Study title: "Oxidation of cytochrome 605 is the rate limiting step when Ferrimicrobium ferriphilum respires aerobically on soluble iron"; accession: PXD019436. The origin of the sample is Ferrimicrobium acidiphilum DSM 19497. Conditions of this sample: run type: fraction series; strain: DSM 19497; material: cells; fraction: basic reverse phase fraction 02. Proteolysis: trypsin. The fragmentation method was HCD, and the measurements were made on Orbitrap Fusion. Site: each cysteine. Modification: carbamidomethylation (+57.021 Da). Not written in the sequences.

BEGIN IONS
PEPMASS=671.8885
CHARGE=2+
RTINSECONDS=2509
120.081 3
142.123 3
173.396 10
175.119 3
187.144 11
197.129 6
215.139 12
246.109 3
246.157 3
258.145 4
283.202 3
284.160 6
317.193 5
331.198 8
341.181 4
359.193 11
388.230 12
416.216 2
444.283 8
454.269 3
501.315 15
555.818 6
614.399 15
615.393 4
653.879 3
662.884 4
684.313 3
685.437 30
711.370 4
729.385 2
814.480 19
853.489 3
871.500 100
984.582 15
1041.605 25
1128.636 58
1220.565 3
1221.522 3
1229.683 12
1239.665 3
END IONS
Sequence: ITSGLGEALLAAAR
Probability correct: 99%
PTMs: none | Theoretical neutral mass: 1341.7616 Da | Precursor mass error: +0.6 ppm | From protein: Phosphoribosylamine--glycine ligase (purD, A0A0D8FVE0) | Position in protein: 287-300 | Protein's organism: Ferrimicrobium acidiphilum | Measured neutral mass: 1341.762 Da
Identified fragments:
- 175.12: y1+
- 187.14: a2+
- 197.13: b2-H2O+
- 215.14: b2+
- 246.11: int(TSG)
- 246.16: y2+
- 258.15: int(SGL)
- 284.16: b3-H2O+
- 317.19: y3+
- 331.20: a4+
- 341.18: b4-H2O+
- 359.19: b4+
- 388.23: y4+
- 454.27: b5-H2O+
- 501.32: y5+
- 555.82: y12-H2O++
- 614.40: y6+
- 662.88: prec-H2O++
- 685.44: y7+
- 711.37: b8-H2O+
- 729.39: b8+
- 814.48: y8+
- 853.49: y9-H2O+
- 871.50: y9+
- 984.58: y10+
- 1041.61: y11+
- 1128.64: y12+
- 1229.68: y13+